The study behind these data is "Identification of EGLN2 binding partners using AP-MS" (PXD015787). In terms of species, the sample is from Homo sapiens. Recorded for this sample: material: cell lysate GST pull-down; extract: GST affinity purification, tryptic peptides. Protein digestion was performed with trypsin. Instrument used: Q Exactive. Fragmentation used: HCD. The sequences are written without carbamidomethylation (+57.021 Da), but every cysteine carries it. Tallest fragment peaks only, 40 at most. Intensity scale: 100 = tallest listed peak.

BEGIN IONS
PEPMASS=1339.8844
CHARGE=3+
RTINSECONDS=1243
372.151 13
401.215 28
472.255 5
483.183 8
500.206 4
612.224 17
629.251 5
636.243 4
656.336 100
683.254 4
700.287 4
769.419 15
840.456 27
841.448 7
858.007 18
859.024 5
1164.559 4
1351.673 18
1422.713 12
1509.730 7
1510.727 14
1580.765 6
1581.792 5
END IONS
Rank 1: QENQEAEREGGM[Oxidation]SCSCSSGSGEASAGLM[Oxidation]EEALPSAPER (60%)
Measured neutral mass: 4016.631 Da
Interpreted peaks: 401.22 is y3; 472.26 is y4; 656.34 is y6; 769.42 is y7; 840.46 is y8; 372.15 is b3; 500.21 is b4; 629.25 is b5; 700.29 is b6; 1422.71 is y14-CH4SO; 483.18 is b4-NH3; 612.22 is b5-NH3; 683.25 is b6-NH3